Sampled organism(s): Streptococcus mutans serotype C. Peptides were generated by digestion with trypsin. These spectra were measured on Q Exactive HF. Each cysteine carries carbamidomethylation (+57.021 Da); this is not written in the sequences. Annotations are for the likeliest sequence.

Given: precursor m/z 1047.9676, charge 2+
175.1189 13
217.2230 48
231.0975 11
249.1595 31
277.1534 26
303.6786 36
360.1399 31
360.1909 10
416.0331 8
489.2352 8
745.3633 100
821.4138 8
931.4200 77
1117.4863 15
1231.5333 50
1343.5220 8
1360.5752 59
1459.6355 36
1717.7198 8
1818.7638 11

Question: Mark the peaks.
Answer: 175.12 = y1 +R, 745.36 = y5, 931.42 = y7 +GE, 1117.49 = y9 +AD, 1231.53 = y10 +N, 1360.58 = y11 +E, 1459.64 = y12 +V, 1717.72 = y14 +EE, 1818.76 = y15 +T, 277.15 = b2 +YL, 360.19 = b3-H2O, 489.24 = b4-H2O, 249.16 = a2, 231.10 = internal-TE, 360.14 = internal-TEE

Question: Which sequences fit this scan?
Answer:
1) YLTEEVENADGEPYFYR (99%)

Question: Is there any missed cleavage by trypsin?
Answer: No.

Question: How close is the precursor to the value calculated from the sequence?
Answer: Compared with the calculated m/z (1047.9682), the error amounts to -0.6 ppm.